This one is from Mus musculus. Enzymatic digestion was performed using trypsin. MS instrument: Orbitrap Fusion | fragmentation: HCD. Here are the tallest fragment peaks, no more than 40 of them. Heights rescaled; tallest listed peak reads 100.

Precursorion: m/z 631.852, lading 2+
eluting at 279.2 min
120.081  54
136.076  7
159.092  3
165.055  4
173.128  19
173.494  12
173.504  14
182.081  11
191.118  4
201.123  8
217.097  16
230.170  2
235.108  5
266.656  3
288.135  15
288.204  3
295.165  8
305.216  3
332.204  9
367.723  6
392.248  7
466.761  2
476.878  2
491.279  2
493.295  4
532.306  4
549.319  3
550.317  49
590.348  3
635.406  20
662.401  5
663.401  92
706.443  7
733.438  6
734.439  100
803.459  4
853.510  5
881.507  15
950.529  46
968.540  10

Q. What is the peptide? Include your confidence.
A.
1. (tmtpro)-STGLAFSLY - 0.99

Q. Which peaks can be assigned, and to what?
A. imm(F) 120.081, imm(Y) 136.076, int SL-CO 173.128, y(1)+ 182.081, int SL 201.123, int FS-H2O 217.097, int FS 235.108, y(2)+ 295.165, whole tag 305.216, b(1)+ 392.248, b(2)+ 493.295, b(3)-H2O+ 532.306, b(3)+ 550.317, a(4)+ 635.406, b(4)+ 663.401, a(5)+ 706.443, b(5)+ 734.439, a(6)+ 853.510, b(6)+ 881.507, b(7)-H2O+ 950.529, b(7)+ 968.540